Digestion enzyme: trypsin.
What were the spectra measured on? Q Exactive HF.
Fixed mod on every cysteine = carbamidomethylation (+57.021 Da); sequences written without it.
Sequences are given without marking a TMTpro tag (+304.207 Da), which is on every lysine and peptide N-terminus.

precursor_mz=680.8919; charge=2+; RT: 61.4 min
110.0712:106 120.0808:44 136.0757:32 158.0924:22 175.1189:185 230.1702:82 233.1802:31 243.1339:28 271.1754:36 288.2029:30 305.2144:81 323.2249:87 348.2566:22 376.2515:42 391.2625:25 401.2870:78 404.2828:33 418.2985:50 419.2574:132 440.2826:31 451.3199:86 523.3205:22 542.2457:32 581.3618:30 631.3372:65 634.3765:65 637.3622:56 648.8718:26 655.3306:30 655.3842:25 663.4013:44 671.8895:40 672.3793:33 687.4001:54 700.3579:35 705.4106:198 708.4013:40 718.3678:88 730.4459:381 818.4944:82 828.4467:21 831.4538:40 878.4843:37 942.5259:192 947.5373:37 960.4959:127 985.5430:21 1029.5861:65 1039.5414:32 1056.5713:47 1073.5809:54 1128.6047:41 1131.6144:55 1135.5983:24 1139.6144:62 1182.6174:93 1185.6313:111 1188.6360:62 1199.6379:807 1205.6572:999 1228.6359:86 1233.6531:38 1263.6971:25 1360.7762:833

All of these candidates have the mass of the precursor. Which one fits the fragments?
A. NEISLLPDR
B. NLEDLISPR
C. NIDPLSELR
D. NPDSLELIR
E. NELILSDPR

NPDSLELIR, option D.

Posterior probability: 0.99
Labelled peaks: 175.1189: y1, 288.2029: y2, 401.2870: y3, 730.4459: y6, 942.5259: y8, 419.2574: b1, 631.3372: b3, 718.3678: b4, 831.4538: b5, 960.4959: b6, 1073.5809: b7, 158.0924: y1-NH3, 271.1754: y2-NH3, 828.4467: y7-NH3, 700.3579: b4-H2O, 391.2625: a1, 671.8895: prec-H2O²⁺, 672.3793: prec-NH3²⁺, 1360.7762: prec, 542.2457: int PDSLE, 655.3306: int PDSLEL, 305.2144: tag ion